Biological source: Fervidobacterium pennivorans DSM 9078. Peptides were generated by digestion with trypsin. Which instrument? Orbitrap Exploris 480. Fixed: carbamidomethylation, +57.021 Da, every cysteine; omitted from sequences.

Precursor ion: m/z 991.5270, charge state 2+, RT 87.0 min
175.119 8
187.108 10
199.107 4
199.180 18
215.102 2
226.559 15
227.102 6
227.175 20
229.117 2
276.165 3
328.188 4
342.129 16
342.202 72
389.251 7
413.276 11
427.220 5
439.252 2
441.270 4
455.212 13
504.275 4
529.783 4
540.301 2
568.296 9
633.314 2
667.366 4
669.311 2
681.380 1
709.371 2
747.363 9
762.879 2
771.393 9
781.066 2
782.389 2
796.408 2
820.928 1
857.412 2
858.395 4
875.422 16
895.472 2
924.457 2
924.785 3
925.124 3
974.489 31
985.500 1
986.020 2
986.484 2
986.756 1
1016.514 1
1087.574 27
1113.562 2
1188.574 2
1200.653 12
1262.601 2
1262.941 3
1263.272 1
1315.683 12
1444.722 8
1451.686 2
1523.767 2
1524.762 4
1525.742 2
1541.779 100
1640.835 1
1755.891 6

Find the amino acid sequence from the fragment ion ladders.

Precursor neutral mass is 1981.039 Da (m/z 991.5270, charge state 2+).

y ladder (C-terminus first), start = water + proton (19.018):
y1 175.119: +156.101 = R
y2 276.165: +101.046 = T
y3 389.251: +113.086 = L/I
y4 504.275: +115.024 = D
y5 633.314: +129.039 = E
y6 747.363: +114.049 = N
y7 875.422: +128.059 = Q
y8 974.489: +99.067 = V
y9 1087.574: +113.085 = L/I
y10 1200.653: +113.079 = L/I
y11 1315.683: +115.030 = D
y12 1444.722: +129.039 = E
y13 1541.779: +97.057 = P
y14 1640.835: +99.056 = V
Difference between MH+ and the last y ion: 341.21 = a stretch of undetermined residues

b series | from N-terminus | start H+ (1.007):
b2 227.175: +226.168 = perhaps L/I + L/I
b3 342.202: +115.027 = D
b4 441.270: +99.068 = V
b6 667.366: +226.096 = a gap that may be E + P (this step gives no order)
b7 782.389: +115.023 = D
b8 895.472: +113.083 = L/I

Result: [gap 226.168]DVPEDLLVQNEDLTR, incomplete where a mass is shown. Any L could be I.

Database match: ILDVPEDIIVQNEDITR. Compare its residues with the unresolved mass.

IL weighs 226.168, for the gap of 226.168.
The peptide's calculated mass is 1981.037 Da.

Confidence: very high, 99%
Fragment annotation:
y13: 1541.779
b3: 342.202
y8: 974.489
y9: 1087.574
b2: 227.175
a2: 199.180
int(PED): 342.129
y7: 875.422
int(PEDI): 455.212
y11: 1315.683
y10: 1200.653
a4: 413.276
int(DV-CO): 187.108
y6: 747.363
y13++: 771.393
int(PEDII): 568.296
y1: 175.119
y12: 1444.722
y3: 389.251
int(PE): 227.102
b4: 441.270
int(LDV): 328.188
y7-NH3: 858.395
b6: 667.366
y4: 504.275
int(PE-CO): 199.107
y13-NH3: 1524.762
y2: 276.165
int(LD): 229.117
b7: 782.389
y7-H2O: 857.412
y13-H2O: 1523.767
b8: 895.472
y5: 633.314
int(DV): 215.102
y13-NH3++: 762.879
y14: 1640.835
y14++: 820.928